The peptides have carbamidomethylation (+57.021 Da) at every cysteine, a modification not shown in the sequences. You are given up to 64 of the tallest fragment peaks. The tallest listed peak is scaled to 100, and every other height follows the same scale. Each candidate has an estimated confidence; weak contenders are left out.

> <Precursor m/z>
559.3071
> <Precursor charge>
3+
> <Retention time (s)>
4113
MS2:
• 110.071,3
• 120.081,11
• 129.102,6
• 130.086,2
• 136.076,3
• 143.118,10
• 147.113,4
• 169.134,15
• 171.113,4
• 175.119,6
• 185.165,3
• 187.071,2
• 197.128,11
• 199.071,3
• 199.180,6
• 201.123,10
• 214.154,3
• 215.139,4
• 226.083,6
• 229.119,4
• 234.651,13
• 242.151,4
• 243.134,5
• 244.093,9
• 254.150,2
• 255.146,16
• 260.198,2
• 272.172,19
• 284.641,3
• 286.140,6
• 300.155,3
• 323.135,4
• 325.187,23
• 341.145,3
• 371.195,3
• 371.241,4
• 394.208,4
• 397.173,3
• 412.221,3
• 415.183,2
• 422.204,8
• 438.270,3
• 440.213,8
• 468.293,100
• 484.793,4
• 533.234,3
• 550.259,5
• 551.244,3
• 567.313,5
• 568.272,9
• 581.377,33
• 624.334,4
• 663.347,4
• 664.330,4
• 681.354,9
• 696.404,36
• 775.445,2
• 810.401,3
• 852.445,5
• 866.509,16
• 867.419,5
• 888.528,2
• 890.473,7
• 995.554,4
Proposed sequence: ENPVQLEGIDLPVPR
Confidence in the match: secure
Formula: C74H122N20O24
Calculated monoisotopic mass: 1674.8941 Da
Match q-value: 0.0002
Order not fixed by the main ion series: E1-N2
Peak assignments:
internal-GI-28 143.118
internal-PV-28 169.134
internal-GI 171.113
y1 175.119
internal-EG 187.071
internal-PV 197.128
internal-ID-28 201.123
internal-QL-28 214.154
internal-LE-28 215.139
b2-18 226.083
internal-ID 229.119
y4^2 234.651
internal-QL 242.151
internal-LE 243.134
b2 244.093
y2-17 255.146
y2 272.172
internal-GID 286.140
internal-LEG 300.155
b3-18 323.135
internal-PVQ 325.187
b3 341.145
internal-QLE 371.195
y3 371.241
a4 412.221
internal-EGID 415.183
b4-18 422.204
internal-PVQL 438.270
b4 440.213
y4 468.293
b5-18 550.259
b5-17 551.244
internal-PVQLE 567.313
b5 568.272
y5 581.377
internal-PVQLEG 624.334
b6-18 663.347
b6-17 664.330
b6 681.354
y6 696.404
b7 810.401
y8 866.509
b8 867.419
y9 995.554

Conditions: Digestion protease: trypsin. Recorded with HCD fragmentation (instrument: Orbitrap Exploris 480).